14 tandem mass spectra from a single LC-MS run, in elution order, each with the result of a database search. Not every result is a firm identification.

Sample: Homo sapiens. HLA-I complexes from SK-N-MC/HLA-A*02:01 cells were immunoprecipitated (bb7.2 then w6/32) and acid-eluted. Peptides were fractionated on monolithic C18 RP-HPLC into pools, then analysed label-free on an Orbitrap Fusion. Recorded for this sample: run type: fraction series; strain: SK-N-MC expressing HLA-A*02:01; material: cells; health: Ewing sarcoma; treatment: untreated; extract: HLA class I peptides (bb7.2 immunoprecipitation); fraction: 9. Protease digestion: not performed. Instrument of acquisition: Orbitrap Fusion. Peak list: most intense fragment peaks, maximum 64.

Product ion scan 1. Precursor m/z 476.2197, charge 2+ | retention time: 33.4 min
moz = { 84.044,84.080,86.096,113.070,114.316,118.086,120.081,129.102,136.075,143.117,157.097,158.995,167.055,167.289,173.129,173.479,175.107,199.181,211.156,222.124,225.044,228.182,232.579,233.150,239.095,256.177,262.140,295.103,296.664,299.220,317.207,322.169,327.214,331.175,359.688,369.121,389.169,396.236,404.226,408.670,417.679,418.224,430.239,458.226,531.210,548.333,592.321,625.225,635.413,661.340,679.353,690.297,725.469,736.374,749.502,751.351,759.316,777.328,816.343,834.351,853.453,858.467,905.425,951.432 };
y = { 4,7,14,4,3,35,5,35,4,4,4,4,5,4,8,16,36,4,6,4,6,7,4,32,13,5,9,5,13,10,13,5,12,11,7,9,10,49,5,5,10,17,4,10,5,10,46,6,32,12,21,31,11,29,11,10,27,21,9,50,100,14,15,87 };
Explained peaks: no ion series assigned
Leading candidate: unknown

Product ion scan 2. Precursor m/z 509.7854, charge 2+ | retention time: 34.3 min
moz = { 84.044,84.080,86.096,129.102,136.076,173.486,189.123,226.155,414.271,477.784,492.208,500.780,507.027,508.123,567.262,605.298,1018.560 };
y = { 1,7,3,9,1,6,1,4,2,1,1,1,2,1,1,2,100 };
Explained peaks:
84.08: K-NH3 immonium
86.10: L/I immonium
189.12: y2
414.27: y4
477.78: parent-CH4SO++
492.21: b4
500.78: parent-H2O++
605.30: b5
1018.56: parent
Leading candidate: KTM(+15.99)DLPKGL
Estimated probability: 0.85

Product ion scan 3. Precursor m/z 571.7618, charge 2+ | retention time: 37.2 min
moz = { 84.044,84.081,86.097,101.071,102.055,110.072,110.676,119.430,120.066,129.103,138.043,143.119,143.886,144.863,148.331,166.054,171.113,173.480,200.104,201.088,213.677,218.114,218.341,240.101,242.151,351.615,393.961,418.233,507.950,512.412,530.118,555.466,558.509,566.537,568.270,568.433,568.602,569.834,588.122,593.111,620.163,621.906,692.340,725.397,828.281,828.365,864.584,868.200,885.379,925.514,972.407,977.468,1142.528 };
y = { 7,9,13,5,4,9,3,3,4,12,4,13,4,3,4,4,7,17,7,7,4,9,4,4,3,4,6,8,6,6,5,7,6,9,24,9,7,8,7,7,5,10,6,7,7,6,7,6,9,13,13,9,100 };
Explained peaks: no ion series assigned
Leading candidate: unassigned

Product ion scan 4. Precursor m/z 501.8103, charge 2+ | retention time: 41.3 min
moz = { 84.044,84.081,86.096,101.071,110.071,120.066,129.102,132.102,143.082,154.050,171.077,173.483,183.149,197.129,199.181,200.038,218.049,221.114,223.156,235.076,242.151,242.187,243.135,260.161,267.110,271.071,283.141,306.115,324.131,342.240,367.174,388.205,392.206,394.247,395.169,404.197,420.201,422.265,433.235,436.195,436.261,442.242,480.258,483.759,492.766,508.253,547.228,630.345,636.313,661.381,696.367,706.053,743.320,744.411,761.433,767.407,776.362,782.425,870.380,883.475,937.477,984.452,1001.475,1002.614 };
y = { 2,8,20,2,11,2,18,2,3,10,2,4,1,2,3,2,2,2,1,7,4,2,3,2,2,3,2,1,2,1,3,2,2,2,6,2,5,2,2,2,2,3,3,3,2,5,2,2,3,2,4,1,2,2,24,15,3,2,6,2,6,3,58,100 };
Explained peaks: no ion series assigned
Leading candidate: unassigned

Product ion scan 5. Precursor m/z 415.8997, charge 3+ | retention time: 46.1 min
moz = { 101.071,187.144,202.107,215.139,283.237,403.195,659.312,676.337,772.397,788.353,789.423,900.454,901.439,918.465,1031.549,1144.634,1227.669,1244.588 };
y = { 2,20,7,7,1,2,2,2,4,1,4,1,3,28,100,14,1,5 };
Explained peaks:
187.14: a2
215.14: b2
772.40: y6-NH3
789.42: y6
900.45: y7-H2O
901.44: y7-NH3
918.47: y7
1031.55: y8
1144.63: y9
Leading candidate: TLLESERERL
Estimated probability: 0.90

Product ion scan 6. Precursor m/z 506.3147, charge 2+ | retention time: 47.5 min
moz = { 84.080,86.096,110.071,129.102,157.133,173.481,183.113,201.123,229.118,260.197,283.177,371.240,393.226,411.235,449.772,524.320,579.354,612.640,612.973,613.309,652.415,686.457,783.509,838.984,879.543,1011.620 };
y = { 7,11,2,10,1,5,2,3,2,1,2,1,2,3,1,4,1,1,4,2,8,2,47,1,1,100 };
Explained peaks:
84.08: K-NH3 immonium
86.10: L/I immonium
201.12: a2
229.12: b2
260.20: y2
283.18: int(PGK)
411.24: int(PGKQ)
449.77: y8++
524.32: int(PGKQI)
652.42: int(PGKQIK)
686.46: y6
783.51: y7
1011.62: parent
Leading candidate: LDPGKQIKL
Estimated probability: 0.85

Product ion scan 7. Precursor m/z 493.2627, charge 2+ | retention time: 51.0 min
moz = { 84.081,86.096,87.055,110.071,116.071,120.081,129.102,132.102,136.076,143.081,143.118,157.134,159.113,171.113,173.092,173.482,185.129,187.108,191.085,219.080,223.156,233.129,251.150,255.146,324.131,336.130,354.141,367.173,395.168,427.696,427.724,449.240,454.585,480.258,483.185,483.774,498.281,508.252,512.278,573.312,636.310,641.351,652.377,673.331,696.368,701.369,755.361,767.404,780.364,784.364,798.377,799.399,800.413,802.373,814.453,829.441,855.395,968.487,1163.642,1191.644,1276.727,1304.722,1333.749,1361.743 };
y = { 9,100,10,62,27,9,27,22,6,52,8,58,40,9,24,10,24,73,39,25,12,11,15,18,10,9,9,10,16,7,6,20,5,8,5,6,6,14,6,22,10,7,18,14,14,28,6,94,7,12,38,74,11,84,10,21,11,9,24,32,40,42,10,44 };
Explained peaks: no ion series assigned
Leading candidate: not identified

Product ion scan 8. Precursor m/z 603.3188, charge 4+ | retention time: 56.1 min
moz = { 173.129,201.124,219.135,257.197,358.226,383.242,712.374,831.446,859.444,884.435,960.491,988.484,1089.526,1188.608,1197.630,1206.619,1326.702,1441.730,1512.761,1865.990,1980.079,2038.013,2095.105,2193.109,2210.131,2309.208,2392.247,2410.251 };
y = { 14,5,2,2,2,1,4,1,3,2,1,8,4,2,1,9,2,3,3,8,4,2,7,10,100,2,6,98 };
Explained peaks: no ion series assigned
Leading candidate: not identified

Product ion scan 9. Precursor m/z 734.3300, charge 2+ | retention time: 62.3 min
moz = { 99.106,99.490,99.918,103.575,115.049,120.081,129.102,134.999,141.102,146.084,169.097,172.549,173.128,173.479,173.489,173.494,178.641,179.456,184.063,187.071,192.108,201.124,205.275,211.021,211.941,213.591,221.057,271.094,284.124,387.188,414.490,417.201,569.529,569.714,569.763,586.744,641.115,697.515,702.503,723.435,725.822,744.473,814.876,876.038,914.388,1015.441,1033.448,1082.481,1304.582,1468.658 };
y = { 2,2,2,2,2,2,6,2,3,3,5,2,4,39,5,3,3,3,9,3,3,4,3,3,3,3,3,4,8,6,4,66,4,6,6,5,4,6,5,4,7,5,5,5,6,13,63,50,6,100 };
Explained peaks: no ion series assigned
Leading candidate: none found

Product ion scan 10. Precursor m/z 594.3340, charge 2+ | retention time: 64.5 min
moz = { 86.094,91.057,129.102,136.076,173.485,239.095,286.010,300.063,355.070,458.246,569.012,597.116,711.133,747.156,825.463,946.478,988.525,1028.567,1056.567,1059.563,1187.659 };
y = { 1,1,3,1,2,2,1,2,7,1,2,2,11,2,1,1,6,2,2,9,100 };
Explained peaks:
86.09: L/I immonium
136.08: Y immonium
825.46: y6
988.53: y7
1028.57: a8
1056.57: b8
1059.56: y8
1187.66: parent
Leading candidate: KAYNRFYLL
Estimated probability: 0.90

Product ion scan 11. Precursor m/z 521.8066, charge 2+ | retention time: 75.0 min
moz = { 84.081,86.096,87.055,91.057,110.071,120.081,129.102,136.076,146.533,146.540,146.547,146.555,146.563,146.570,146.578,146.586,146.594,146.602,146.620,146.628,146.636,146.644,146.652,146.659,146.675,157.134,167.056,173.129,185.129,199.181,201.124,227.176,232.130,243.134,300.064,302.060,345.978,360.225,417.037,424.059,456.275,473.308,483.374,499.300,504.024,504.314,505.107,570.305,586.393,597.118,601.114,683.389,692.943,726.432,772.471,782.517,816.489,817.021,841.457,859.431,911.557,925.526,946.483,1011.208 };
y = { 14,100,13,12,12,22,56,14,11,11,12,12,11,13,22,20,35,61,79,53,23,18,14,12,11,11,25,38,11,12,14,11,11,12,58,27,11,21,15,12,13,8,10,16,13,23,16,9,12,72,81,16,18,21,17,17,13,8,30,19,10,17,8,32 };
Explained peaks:
84.08: K-NH3 immonium
86.10: L/I immonium
87.06: N immonium
129.10: a2
232.13: y2
360.23: y3
473.31: y4
570.31: b5
586.39: y5
683.39: b6
772.47: y6
925.53: b8
Leading candidate: GVNWLIKNV
Estimated probability: 0.98

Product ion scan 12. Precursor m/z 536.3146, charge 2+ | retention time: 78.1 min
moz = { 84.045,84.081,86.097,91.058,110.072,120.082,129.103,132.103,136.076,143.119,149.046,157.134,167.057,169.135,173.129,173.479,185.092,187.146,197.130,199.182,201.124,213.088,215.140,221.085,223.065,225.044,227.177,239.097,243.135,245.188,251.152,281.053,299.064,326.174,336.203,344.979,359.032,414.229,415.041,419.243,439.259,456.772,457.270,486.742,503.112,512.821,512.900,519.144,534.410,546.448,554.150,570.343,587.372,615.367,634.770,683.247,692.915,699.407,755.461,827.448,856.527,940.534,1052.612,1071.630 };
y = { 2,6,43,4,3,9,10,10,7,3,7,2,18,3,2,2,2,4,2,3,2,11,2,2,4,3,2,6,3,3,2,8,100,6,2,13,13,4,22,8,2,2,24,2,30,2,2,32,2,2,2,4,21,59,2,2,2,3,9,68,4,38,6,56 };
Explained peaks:
86.10: L/I immonium
132.10: y1
136.08: Y immonium
227.18: y2-H2O
245.19: y2
326.17: int(PDL)
414.23: b7++
419.24: b3
439.26: y4-H2O
457.27: y4
587.37: a5
615.37: b5
827.45: b7
940.53: b8
1071.63: parent
Leading candidate: RVYPVPDLL
Estimated probability: 0.80

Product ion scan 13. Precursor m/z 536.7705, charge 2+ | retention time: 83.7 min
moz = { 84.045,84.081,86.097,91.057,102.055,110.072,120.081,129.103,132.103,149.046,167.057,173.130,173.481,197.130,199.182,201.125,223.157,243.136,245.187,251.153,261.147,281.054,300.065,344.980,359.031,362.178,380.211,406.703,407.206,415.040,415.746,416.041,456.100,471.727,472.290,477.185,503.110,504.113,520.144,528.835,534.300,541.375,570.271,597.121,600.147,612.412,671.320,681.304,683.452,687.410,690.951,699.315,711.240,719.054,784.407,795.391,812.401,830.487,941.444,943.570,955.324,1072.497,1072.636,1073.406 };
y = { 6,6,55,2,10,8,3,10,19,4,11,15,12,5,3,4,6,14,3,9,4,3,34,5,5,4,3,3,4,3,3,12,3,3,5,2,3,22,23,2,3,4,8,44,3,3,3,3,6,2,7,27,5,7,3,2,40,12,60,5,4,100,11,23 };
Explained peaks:
84.05: E-H2O immonium
86.10: L/I immonium
102.06: E immonium
110.07: H immonium
120.08: F immonium
132.10: y1
223.16: a2
243.14: y2-H2O
251.15: b2
261.15: y2
380.21: b3-H2O
406.70: b7++
570.27: b5
671.32: a6
681.30: b6-H2O
699.32: b6
784.41: a7
812.40: b7
941.44: b8
Leading candidate: HLFGDELEI
Estimated probability: 0.90

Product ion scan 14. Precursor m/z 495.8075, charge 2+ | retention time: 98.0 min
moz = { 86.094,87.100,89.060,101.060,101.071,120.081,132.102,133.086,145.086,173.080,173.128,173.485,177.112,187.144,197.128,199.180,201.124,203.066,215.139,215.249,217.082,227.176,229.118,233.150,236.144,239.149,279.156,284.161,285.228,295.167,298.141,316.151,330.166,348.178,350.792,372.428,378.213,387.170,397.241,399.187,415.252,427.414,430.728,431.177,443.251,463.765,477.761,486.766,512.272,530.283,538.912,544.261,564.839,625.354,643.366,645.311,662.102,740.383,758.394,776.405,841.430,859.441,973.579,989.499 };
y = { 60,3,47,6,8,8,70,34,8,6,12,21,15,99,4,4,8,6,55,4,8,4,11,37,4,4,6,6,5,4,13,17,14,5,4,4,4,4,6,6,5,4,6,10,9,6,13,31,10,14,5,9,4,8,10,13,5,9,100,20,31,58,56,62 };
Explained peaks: no ion series assigned
Leading candidate: no reliable match